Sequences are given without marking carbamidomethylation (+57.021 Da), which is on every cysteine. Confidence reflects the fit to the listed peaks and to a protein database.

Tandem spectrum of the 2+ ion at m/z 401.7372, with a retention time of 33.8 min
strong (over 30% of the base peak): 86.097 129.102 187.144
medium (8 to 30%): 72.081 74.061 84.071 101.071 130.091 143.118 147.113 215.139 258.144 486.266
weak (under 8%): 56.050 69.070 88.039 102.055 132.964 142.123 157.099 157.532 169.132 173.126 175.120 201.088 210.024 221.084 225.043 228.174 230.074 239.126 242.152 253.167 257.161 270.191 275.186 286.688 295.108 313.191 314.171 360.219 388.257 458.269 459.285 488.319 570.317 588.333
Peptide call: TLEALQK (weak, 45%); alternatively TIEALQK (weak, 45%)
Mass alone cannot separate the I and L versions.
Ions assigned (top candidate): a2 at 187.144, y1-H2O at 129.102, immonium L/I at 86.097, immonium Q at 101.071, y2-NH3 at 258.144, b2 at 215.139, y1 at 147.113, a1 at 74.061, y2-H2O at 257.161, internal-EA at 201.088, y5 at 588.333, y4 at 459.285, internal-LEA at 314.171, y3 at 388.257, y5-H2O at 570.317, immonium E at 102.055

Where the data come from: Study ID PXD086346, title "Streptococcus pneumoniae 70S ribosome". Sample organism: Streptococcus pneumoniae TIGR4. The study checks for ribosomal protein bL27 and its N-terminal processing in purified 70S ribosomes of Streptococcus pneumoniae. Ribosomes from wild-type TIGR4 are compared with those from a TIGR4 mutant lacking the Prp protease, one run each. Protein digestion was performed with trypsin. Instrument: Q Exactive HF.